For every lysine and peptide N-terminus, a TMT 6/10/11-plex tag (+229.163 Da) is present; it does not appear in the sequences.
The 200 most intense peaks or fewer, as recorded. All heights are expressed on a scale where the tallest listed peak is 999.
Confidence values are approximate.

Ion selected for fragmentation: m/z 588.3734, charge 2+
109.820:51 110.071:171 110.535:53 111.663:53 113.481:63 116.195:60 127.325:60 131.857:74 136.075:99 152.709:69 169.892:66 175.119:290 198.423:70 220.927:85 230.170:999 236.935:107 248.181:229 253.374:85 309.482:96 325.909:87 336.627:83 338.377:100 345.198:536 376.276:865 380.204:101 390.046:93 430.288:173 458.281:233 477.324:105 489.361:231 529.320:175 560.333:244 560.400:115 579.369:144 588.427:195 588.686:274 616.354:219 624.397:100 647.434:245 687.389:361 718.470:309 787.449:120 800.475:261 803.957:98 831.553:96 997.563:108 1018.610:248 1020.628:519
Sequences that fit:
#1 DIASAIK (confidence 99%)
Elemental formula: C47[13C]8H96N10[15N]2O15; Monoisotopic mass: 1174.7327 Da; Bond coverage: 6 of 6; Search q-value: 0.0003; Taxon: Canis lupus; Order not fixed by the main ion series: none
Ions assigned:
230.170  cleaved tag
345.198  b1
376.276  y1
430.288  a2
458.281  b2
489.361  y2
529.320  b3
560.400  y3
579.369  precursor-18^2
616.354  b4
647.434  y4
687.389  b5
718.470  y5
800.475  b6
831.553  y6

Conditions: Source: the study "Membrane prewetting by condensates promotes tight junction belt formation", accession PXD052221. Taxonomy: Canis lupus familiaris. Proteolysis was carried out with trypsin. Acquisition was done on Orbitrap Fusion Lumos.